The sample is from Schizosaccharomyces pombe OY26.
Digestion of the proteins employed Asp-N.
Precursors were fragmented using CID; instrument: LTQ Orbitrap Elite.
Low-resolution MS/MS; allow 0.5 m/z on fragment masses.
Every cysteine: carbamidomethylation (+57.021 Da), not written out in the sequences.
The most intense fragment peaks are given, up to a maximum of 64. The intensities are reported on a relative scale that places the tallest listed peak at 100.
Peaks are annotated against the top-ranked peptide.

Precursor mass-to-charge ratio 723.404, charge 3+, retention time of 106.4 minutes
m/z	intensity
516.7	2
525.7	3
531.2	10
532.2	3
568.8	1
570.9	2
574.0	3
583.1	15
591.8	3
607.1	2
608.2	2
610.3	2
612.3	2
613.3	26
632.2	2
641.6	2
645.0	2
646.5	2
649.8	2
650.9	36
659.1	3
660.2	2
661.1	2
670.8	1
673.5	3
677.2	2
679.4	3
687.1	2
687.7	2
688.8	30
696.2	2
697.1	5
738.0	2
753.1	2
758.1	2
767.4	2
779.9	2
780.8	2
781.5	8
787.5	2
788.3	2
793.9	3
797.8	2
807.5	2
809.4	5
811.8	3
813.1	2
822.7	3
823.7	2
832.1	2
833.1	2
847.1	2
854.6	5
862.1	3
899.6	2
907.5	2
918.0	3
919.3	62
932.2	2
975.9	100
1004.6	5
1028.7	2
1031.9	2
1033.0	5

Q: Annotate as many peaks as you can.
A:
1004.6,y9
696.2,b7
809.4,b8
583.1,b11 2+
854.6,b16 2+
919.3,b17 2+
613.3,b17 3+
975.9,b18 2+
688.8,b19 3+
650.9,b18 3+ or b13-H2O 2+

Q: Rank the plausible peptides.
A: DPKLGNAINKLPGLEFEIIS, 99%

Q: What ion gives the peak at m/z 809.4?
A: m/z 809.4 is identified as b8, representing the first 8 residues (DPKLGNAI), charge 1+.